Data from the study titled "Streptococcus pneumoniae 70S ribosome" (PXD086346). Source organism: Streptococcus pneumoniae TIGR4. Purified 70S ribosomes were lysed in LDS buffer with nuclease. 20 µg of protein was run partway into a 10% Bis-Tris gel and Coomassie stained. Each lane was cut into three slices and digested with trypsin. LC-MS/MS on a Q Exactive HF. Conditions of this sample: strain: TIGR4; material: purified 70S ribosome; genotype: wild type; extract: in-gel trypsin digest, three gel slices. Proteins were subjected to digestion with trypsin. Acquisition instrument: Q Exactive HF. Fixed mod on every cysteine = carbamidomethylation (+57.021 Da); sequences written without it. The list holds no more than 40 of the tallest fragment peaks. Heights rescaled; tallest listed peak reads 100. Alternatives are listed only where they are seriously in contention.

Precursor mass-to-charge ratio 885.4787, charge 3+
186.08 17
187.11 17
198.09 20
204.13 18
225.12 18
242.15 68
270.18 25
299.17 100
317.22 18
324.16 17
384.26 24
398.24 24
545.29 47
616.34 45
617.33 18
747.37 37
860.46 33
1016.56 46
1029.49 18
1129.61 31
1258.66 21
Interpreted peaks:
204.13,y2
317.22,y3
545.29,y6
616.34,y7
747.37,y8
860.46,y9
1016.56,y11
1258.66,y13
242.15,b2
299.17,b3
187.11,y2-NH3
225.12,b2-NH3
270.18,internal GIV
Potential peptides:
  IQGIVSPETTNKQELGVLMAGGNLGK | fairly high, 90%
Formula: C114H196N32O38S
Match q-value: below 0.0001
Taxon: Streptococcus pneumoniae
Order not shown by the fragments: I1-Q2, I4-Q13, E14-L15, G16-V17, G21-N23, G25-K26